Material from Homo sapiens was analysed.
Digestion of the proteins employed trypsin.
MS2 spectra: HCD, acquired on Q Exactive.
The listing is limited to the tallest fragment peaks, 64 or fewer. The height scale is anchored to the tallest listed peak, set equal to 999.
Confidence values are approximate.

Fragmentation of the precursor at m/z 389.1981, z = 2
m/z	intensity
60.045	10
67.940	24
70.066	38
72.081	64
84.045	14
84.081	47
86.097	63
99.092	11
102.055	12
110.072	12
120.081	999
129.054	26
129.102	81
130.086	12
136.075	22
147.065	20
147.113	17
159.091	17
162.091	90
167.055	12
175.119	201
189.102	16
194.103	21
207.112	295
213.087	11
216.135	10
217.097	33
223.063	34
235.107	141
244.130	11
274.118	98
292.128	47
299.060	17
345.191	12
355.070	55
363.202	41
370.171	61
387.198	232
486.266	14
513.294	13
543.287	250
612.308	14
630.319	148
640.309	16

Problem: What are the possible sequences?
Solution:
- FSGVPDR, firm

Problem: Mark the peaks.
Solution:
175.119  y1
387.198  y3
486.266  y4
543.287  y5
630.319  y6
235.107  b2
292.128  b3
370.171  y3-NH3
612.308  y6-H2O
217.097  b2-H2O
274.118  b3-H2O
207.112  a2
213.087  int(PD)
244.130  int(SGV)
60.045  Imm-S
70.066  Imm-P
72.081  Imm-V
120.081  Imm-F

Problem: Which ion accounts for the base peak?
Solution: The signal at m/z 120.081 corresponds to Imm-F, namely the immonium ion of phenylalanine.